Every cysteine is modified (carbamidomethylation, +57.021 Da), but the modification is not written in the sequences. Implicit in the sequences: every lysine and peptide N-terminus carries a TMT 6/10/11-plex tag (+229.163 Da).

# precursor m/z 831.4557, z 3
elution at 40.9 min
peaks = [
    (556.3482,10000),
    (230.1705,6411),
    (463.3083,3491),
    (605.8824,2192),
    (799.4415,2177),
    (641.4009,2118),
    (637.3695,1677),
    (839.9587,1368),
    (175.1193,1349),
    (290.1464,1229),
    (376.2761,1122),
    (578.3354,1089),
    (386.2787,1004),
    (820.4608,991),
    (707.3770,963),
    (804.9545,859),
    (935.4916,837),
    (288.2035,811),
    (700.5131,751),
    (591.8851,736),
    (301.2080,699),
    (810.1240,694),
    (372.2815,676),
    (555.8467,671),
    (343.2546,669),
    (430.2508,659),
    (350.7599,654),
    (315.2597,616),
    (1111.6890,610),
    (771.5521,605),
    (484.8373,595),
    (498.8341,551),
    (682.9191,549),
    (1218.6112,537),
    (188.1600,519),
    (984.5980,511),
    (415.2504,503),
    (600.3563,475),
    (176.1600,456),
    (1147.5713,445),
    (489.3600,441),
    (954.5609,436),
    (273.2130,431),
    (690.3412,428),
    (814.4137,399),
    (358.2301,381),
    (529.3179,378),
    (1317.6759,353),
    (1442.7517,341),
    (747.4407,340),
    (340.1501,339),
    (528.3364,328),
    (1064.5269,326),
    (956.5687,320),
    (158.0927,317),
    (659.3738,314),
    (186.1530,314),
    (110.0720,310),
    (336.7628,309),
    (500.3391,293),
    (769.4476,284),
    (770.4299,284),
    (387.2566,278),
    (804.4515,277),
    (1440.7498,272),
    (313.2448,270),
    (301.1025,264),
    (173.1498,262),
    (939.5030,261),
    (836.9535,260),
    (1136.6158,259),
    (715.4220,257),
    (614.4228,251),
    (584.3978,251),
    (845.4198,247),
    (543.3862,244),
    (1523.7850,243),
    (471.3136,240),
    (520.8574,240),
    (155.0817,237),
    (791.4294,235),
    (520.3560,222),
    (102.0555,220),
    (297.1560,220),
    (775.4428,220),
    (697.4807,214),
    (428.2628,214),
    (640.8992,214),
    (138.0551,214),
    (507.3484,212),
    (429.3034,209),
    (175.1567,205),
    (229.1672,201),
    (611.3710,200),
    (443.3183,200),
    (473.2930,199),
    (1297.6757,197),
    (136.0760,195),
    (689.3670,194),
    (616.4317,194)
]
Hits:
  IKAPQDVAM(ox)EDLEDKS [very strong]
Mods: oxidation on M9
Elemental formula: C99[13C]12H185N22[15N]3O36S
Share of listed intensity explained: 54%
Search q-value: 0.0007
Protein match: Uncharacterized protein C11orf98 homolog (Q9D937)
Residues: 108-123
Organism: Mus musculus
Residues the ladder does not order: P4-Q5, K15-S16
Ion assignments: 463.31 is y(2), 578.34 is y(3), 707.38 is y(4), 820.46 is y(5), 935.49 is y(6), 1064.53 is y(7), 343.25 is b(1), 700.51 is b(2), 350.76 is b(2)²⁺, 771.55 is b(3), 386.28 is b(3)²⁺, 498.83 is b(5)²⁺, 1111.69 is b(6), 556.35 is b(6)²⁺, 605.88 is b(7)²⁺, 641.40 is b(8)²⁺, 836.95 is b(11)²⁺, 689.37 is y(4)-H2O, 1147.57 is y(8)-CH4SO, 1218.61 is y(9)-CH4SO, 1317.68 is y(10)-CH4SO, 770.43 is b(10)-H2O²⁺, 315.26 is a(1), 810.12 is p-CH4SO³⁺, 297.16 is internal-APQ, 429.30 is internal-KA, 473.29 is internal-DK, 715.42 is internal-LEDK, 102.06 is imm. E, 230.17 is whole tag

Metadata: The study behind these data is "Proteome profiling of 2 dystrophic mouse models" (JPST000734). This one is from Mus musculus. Conditions of this sample: strain: C57BL/6 background; material: tibialis anterior muscle; health: mixed: healthy and Duchenne muscular dystrophy models; multiplexed genotypes: wild type, mdx, mdx52 (3 mice each); fraction: IEF fraction 29. Protease: trypsin. Spectra were recorded on Q Exactive using HCD fragmentation.